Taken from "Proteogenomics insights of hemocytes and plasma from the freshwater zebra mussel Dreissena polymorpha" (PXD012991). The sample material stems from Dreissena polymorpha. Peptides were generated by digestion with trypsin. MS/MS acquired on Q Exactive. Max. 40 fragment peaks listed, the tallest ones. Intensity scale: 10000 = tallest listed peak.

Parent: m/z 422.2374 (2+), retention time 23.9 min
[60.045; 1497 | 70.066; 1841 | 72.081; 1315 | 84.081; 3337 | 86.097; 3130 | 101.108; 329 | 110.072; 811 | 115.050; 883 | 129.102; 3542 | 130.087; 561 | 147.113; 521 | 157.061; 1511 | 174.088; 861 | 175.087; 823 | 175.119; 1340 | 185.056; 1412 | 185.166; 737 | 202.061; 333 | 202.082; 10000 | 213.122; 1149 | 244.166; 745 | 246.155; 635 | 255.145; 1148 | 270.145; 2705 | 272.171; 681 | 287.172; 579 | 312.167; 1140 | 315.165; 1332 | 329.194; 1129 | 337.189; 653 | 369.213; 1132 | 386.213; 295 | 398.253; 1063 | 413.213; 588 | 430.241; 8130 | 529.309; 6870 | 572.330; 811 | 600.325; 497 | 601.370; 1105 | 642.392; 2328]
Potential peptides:
1. SNIVTGPR (prob. 99%)
Modifications: none; Precursor mass error: -0.9 ppm; Backbone bonds with an ion: 6 of 7; Species: Dreissena polymorpha
Marked peaks: a1 60.05, imm. P 70.07, imm. V 72.08, imm. L/I 86.10, a2 174.09, y1 175.12, b2-NH3 185.06, b2 202.08, y2-NH3 255.15, y2 272.17, a3 287.17, y3-NH3 312.17, b3 315.17, y3 329.19, y4-NH3 413.21, y4 430.24, y5 529.31, y6 642.39